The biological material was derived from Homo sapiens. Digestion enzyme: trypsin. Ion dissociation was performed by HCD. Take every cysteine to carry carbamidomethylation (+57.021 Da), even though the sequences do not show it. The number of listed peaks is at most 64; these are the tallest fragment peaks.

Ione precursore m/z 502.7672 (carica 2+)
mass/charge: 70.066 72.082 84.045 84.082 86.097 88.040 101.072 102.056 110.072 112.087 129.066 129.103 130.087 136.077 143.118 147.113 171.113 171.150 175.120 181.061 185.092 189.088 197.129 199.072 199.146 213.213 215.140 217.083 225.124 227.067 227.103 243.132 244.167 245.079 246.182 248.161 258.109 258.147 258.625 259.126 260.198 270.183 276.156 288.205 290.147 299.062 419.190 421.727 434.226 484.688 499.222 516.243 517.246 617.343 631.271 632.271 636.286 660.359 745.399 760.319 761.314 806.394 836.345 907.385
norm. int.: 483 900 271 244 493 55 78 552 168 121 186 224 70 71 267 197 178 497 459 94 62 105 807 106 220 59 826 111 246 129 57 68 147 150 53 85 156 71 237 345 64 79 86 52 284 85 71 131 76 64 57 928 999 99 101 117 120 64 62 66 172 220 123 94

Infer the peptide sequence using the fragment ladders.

The precursor's neutral mass is 1003.520 Da, given m/z 502.7672 and charge 2+.

Here is the y series, read from the C-terminus and starting from water plus a proton (19.018):
y1 147.113: +128.095 = K
y2 248.161: +101.048 = T
y ion 434.226: +186.065 = a gap that may be W, or A + D, or E + G (this step gives no order)
y ion 636.286: +202.060 = a gap that may be A + M, or D + S (this step gives no order)
y ion 806.394: +170.108 = a gap that may be A + V, or G + L/I (this step gives no order)
Step from the final y ion to the whole peptide (MH+): 198.13 = a mass that would fit V + V

b ladder, read from the N-terminal end, beginning with a proton (1.007):
b2 199.146: +198.139 = a mass that would fit V + V
b3 270.183: +71.037 = A

The complement of y 636.286 lies 99.07 from b 270.183: V

That gives (198.139 Da)AV(202.060 Da)(186.065 Da)TK; these steps do not settle the rest.

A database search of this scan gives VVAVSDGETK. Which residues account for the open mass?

VV weighs 198.137, for the gap of 198.139.
SD weighs 202.059, for the gap of 202.060.
GE weighs 186.064, for the gap of 186.065.
Whole peptide: calculated 1003.519 Da, measured 1003.520.

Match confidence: very strong
Assignments:
m/z 72.082: V immonium
m/z 102.056: E immonium
m/z 171.150: a2+
m/z 84.045: E-H2O immonium
m/z 84.082: K-NH3 immonium
m/z 129.103: y1-H2O+
m/z 199.146: b2+
m/z 806.394: y8+
m/z 147.113: y1+
m/z 636.286: y6+
m/z 248.161: y2+
m/z 270.183: b3+
m/z 434.226: y4+
m/z 130.087: y1-NH3+
m/z 88.040: D immonium
Another precursor seems to contribute: EIEDPEDR/2 at m/z 501.72, with y1+ 175.120, y2+ 290.147, y3+ 419.190, y4+ 516.243, y5+ 631.271, y6+ 760.319